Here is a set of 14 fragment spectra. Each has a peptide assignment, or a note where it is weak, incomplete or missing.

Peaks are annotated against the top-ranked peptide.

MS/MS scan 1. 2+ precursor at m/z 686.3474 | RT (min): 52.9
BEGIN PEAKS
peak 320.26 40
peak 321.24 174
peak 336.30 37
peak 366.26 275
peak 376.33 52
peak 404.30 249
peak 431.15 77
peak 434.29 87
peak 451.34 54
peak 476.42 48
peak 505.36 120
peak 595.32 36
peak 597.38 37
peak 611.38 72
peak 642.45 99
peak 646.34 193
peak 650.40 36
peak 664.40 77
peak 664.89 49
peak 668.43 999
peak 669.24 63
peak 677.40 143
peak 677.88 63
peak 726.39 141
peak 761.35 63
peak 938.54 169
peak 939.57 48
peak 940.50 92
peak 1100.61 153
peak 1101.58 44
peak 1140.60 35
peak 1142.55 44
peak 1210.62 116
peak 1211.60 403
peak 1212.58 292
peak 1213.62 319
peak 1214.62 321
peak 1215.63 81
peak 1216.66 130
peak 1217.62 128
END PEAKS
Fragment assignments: {"y5": 646.34, "y7 +YE": 938.54, "b1 +(tmtpro)-E": 434.29, "b2 +Y": 597.38, "b3 +E": 726.39, "b5 +TL": 940.50, "b6 +C(cam)": 1100.61, "precursor-H2O++": 677.40, "y7 isotope": 939.57, "b6 isotope": 1101.58}
What it could be:
- (tmtpro)-EYETLC(cam)PR: 90%

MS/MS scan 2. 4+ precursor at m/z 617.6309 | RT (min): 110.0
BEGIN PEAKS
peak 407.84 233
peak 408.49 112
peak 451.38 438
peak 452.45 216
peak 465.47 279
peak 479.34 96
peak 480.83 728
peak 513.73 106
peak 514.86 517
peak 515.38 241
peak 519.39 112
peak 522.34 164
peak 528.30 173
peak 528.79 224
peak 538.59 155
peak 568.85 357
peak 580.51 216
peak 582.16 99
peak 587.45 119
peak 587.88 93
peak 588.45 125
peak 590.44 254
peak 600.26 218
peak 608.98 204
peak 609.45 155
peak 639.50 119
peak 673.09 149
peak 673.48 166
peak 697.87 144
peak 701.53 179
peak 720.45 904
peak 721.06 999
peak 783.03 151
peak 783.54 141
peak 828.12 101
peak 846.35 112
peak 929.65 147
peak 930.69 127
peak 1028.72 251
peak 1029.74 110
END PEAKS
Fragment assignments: {"y1 +K(tmtpro)": 451.38, "y2 +E": 580.51, "y7++": 720.45, "y7+++": 480.83, "b3 +(tmtpro)-VLA": 588.45, "b4 +L": 701.53, "b6 +LD": 929.65, "b7 +V": 1028.72, "b7++": 514.86, "b7 isotope": 1029.74}
What it could be:
- (tmtpro)-VLALLDVPDK(tmtpro)SQEK(tmtpro): 90%

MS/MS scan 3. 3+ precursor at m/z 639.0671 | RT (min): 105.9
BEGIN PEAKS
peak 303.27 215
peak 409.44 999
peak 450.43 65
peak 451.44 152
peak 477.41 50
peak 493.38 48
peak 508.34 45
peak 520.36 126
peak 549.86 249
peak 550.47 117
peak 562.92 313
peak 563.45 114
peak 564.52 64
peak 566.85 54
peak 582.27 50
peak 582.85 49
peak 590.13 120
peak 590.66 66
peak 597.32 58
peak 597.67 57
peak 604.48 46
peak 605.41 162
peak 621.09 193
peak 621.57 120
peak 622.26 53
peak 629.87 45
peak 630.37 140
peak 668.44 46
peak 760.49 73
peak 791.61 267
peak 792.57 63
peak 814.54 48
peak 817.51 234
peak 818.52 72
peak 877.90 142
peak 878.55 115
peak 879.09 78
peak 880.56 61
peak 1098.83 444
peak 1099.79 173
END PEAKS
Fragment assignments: {"y1 +K(tmtpro)": 451.44, "y2 +G": 508.34, "y3 +P": 605.41, "y3++": 303.27, "y5 +PD": 817.51, "y5++": 409.44, "y8++ +PPI": 562.92, "b4": 791.61, "b6++ +PP": 493.38, "b7 +I": 1098.83, "b7++": 549.86, "b4 isotope": 792.57, "y5 isotope": 818.52, "b7 isotope": 1099.79}
What it could be:
- (tmtpro)-IIIFPPIPDPGK(tmtpro): 90%

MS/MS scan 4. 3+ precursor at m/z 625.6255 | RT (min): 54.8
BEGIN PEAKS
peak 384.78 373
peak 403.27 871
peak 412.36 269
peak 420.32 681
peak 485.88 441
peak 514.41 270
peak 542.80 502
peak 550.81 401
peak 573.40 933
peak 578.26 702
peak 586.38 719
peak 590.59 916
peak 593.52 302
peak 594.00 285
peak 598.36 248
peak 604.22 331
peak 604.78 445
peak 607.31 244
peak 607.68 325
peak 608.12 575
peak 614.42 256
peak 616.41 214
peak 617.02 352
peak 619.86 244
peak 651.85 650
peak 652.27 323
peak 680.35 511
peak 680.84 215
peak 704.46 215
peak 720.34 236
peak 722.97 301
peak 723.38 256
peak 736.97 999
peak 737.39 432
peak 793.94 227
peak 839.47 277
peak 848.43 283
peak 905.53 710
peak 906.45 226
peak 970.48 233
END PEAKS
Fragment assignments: {"y3 +NNR": 403.27, "y5 +GI": 573.40, "y6 +M(ox)": 720.34, "y8 +GA": 848.43, "y9 +G": 905.53, "b5": 839.47, "b6 +M": 970.48, "b7++ +G": 514.41, "b8++ +G": 542.80, "b9++ +A": 578.26, "b10++ +M(ox)": 651.85, "b11++ +G": 680.35, "b12++ +I": 736.97, "b13++ +N": 793.94, "y9 isotope": 906.45}
What it could be:
- (tmtpro)-M(ox)GQMAMGGAM(ox)GINNR: 55%
- (tmtpro)-MGQM(ox)AMGGAM(ox)GINNR: 45%

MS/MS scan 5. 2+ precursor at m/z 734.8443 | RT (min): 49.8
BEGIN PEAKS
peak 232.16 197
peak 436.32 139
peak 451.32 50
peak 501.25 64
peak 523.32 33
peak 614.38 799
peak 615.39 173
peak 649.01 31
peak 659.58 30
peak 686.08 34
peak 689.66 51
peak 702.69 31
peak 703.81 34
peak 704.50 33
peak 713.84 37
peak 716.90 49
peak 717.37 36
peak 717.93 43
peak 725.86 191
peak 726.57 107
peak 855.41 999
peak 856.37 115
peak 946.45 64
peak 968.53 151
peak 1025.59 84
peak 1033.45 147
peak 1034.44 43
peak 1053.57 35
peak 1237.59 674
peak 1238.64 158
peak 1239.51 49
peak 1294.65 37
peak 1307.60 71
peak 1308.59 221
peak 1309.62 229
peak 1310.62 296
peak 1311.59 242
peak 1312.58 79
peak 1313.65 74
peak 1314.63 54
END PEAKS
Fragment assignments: {"y2 +GR": 232.16, "y5 +GPD": 501.25, "y6 +L": 614.38, "y9 +GC(cam)D": 946.45, "y10 +S": 1033.45, "b1 +(tmtpro)-M": 436.32, "b2 +S": 523.32, "b5 +GC(cam)D": 855.41, "b6 +L": 968.53, "b7 +G": 1025.59, "b9 +PD": 1237.59, "b10 +G": 1294.65, "precursor-H2O++": 725.86, "y6 isotope": 615.39, "b5 isotope": 856.37, "y10 isotope": 1034.44, "b9 isotope": 1238.64}
What it could be:
- (tmtpro)-MSGC(cam)DLGPDGR: 99%

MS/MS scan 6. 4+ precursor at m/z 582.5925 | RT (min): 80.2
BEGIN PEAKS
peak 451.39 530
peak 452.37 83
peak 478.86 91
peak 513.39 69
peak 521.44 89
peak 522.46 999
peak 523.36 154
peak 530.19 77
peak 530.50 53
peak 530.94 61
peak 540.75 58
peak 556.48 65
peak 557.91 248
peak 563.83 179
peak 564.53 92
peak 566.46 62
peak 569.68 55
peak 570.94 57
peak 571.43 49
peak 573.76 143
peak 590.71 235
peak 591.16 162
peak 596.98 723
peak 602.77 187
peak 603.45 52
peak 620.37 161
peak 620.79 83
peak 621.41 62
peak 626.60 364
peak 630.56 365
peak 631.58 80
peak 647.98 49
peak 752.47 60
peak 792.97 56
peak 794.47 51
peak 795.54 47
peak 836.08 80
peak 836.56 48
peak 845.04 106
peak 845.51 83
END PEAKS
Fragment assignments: {"y1 +K(tmtpro)": 451.39, "y2 +A": 522.46, "b3 +(tmtpro)-VIL": 630.56, "y3-H2O": 603.45, "b13-H2O++": 845.04, "y1 isotope": 452.37, "y2 isotope": 523.36, "b3 isotope": 631.58}
What it could be:
- (tmtpro)-VILPQTSDAYQVSVAK(tmtpro): 90%

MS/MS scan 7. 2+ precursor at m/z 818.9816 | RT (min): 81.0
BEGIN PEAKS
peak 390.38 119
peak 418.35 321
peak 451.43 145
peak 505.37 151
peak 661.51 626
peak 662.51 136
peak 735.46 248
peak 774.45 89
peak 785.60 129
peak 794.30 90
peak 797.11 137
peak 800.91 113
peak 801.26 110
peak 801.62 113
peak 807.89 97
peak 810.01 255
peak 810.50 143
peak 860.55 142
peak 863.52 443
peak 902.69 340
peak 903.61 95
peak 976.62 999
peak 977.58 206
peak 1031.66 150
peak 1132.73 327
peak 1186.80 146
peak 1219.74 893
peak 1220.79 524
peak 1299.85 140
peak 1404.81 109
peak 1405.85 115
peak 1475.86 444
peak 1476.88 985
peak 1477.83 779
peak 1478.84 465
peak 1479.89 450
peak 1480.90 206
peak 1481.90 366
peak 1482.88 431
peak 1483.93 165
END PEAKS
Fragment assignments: {"y3 +LYR": 451.43, "y5 +PI": 661.51, "y6 +I": 774.45, "y7 +Q": 902.69, "y8 +E": 1031.66, "y9 +T": 1132.73, "y10 +S": 1219.74, "b1 +(tmtpro)-L": 418.35, "b2 +S": 505.37, "b4 +TE": 735.46, "b5 +Q": 863.52, "b6 +I": 976.62, "b8 +PI": 1186.80, "b9 +L": 1299.85, "a1": 390.38, "precursor-H2O++": 810.01, "y5 isotope": 662.51, "y7 isotope": 903.61, "b6 isotope": 977.58, "y10 isotope": 1220.79}
What it could be:
- (tmtpro)-LSTEQIPILYR: 99%

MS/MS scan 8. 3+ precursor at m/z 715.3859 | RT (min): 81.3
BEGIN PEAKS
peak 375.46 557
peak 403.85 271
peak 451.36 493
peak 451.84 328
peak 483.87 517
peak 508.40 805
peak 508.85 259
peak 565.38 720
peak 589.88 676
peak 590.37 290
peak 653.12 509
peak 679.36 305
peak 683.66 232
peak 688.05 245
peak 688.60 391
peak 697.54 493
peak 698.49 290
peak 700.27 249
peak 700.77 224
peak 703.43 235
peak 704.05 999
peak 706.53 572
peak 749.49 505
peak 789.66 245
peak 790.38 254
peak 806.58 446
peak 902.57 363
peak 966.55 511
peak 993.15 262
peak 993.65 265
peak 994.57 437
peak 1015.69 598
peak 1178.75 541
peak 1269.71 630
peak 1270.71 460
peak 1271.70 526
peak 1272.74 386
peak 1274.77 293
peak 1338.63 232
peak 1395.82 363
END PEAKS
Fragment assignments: {"y1 +K(tmtpro)": 451.36, "y2 +N": 565.38, "y4 +PS": 749.49, "y4++": 375.46, "y5 +G": 806.58, "y5++": 403.85, "y6 +C(cam)": 966.55, "y6++": 483.87, "b6": 902.57, "b7 +L": 1015.69, "b7++": 508.40, "b8 +Y": 1178.75, "b8++": 589.88, "b9 +C(cam)": 1338.63, "b10 +G": 1395.82, "b12++ +PS": 790.38}
What it could be:
- (tmtpro)-LGGPC(cam)ILYC(cam)GPSNK(tmtpro): 99%

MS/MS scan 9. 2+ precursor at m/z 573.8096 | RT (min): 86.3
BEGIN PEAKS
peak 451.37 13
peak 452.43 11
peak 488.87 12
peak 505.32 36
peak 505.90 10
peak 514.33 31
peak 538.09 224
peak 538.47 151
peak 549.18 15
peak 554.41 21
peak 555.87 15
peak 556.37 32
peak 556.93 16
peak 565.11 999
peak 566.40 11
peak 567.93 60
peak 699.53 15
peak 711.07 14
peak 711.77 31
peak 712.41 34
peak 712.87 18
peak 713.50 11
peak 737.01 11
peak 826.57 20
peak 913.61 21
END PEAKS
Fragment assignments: {"b3 +(tmtpro)-FLF": 712.41, "b5 +NS": 913.61, "precursor-H2O++": 565.11}
What it could be:
- (tmtpro)-FLFNSNT: 98%

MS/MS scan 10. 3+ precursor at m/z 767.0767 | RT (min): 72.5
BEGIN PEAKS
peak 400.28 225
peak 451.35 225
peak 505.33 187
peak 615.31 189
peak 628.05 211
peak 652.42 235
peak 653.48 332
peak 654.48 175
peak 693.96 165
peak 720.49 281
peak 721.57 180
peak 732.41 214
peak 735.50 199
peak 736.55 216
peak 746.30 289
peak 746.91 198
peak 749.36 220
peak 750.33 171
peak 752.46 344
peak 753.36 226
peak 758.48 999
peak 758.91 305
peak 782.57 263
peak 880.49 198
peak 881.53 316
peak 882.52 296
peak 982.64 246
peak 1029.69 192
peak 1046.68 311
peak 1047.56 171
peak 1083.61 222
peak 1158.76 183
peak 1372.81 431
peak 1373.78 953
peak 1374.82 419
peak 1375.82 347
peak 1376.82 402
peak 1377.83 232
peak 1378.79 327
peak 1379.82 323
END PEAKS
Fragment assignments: {"y4": 400.28, "y7 +GGT": 615.31, "b4": 720.49, "b8": 1046.68, "b8-NH3": 1029.69, "b8 isotope": 1047.56}
What it could be:
- (tmtpro)-SQVTPSAAPLEALDGGTGPAR: 60%

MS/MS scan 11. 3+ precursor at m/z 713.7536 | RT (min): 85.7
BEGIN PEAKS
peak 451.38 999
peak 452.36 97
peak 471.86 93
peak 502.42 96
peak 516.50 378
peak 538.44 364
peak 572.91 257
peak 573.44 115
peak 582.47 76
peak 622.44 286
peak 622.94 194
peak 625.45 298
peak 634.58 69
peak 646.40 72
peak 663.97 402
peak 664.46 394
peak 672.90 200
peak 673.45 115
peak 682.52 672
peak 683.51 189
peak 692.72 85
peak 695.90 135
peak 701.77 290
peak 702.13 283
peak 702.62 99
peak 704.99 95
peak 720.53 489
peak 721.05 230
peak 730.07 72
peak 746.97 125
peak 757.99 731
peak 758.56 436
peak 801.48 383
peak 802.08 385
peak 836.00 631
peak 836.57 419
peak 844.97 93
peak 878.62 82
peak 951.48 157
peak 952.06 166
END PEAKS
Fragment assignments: {"y1 +K(tmtpro)": 451.38, "y2 +S": 538.44, "y3 +S": 625.45, "y4 +G": 682.52, "b8++": 516.50, "b9++ +L": 572.91, "b10++ +V": 622.44, "b11++ +T": 672.90, "b13++ +LG": 757.99, "b14++ +S": 801.48, "b15++ +S": 844.97, "y6-H2O": 878.62, "b11-H2O++": 663.97, "b12-H2O++": 720.53, "b15-H2O++": 836.00, "y1 isotope": 452.36}
What it could be:
- (tmtpro)-AVDPSSVALVTLGSSK(tmtpro): 90%

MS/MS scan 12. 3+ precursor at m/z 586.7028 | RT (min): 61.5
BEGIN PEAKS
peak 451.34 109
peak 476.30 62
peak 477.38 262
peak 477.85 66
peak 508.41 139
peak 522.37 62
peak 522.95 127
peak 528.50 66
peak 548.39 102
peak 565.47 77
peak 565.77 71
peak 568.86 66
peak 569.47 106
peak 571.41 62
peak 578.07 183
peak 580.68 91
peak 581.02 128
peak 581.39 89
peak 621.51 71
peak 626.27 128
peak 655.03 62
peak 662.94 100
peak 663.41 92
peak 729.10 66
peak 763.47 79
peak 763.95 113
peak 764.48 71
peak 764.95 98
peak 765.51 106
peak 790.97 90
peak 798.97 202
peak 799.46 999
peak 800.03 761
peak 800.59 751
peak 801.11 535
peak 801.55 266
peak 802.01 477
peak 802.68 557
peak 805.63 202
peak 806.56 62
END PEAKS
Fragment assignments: {"y1 +K(tmtpro)": 451.34, "y2 +G": 508.41, "y3 +L": 621.51, "y5 +PS": 805.63, "y7++ +K(tmtpro)S": 662.94, "b3++ +(tmtpro)-EK(tmtpro)S": 477.38, "b5++ +PS": 569.47, "b6++ +L": 626.27, "precursor-H2O+++": 581.02, "y5 isotope": 806.56}
What it could be:
- (tmtpro)-EK(tmtpro)SPSLGK(tmtpro): 90%

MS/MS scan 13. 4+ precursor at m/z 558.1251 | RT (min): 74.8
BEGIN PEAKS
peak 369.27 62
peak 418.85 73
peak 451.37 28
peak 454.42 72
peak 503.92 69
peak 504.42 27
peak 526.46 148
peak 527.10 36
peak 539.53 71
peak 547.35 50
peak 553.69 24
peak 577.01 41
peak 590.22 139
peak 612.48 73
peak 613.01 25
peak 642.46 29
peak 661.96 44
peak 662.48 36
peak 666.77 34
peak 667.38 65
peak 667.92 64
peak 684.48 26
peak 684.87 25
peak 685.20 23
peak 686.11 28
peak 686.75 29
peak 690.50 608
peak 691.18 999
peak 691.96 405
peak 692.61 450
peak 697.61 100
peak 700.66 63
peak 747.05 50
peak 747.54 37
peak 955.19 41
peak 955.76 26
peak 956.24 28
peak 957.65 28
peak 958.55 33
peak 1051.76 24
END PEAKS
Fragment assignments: {"y1 +K(tmtpro)": 451.37, "y4 +PAK(tmtpro)": 1051.76, "y4++": 526.46, "y5++ +T": 577.01, "y6++ +A": 612.48, "y7++ +V": 661.96, "y8++ +A": 697.61, "y9++ +V": 747.05, "b5++": 539.53, "b6++ +T": 590.22}
What it could be:
- (tmtpro)-K(tmtpro)VAVATPAK(tmtpro)K(tmtpro): 99%

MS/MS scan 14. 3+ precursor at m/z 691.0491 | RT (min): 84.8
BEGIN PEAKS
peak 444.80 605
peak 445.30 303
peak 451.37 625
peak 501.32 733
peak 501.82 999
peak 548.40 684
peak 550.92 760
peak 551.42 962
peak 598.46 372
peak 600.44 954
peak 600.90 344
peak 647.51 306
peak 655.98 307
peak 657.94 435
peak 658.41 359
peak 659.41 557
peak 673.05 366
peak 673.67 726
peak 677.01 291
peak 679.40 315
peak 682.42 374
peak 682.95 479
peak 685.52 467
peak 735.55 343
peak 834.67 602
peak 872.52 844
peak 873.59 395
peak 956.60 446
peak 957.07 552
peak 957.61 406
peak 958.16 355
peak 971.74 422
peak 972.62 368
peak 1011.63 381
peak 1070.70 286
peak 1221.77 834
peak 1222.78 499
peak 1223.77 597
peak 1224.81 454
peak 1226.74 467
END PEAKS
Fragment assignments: {"y1 +K(tmtpro)": 451.37, "y2 +F": 598.46, "y4 +NC(cam)": 872.52, "y5 +V": 971.74, "y6 +V": 1070.70, "b5++": 444.80, "b6++ +L": 501.32, "b7++ +V": 550.92, "b8++ +V": 600.44, "y4 isotope": 873.59}
What it could be:
- (tmtpro)-GQNFHLVVNC(cam)FK(tmtpro): 98%

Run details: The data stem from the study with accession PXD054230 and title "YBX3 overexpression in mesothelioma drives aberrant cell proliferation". The sample originates from Homo sapiens. Recorded for this sample: material: cultured cells; extract: OOPS interface (RNA-bound proteins); mixed conditions: mesothelioma patient-derived cell lines 7T, 8T, 13T and healthy primary control cells. Peptides were generated by digestion with trypsin. Measured on Orbitrap Fusion Lumos (CID). Fragment masses are of low resolution, good to about 0.5 m/z.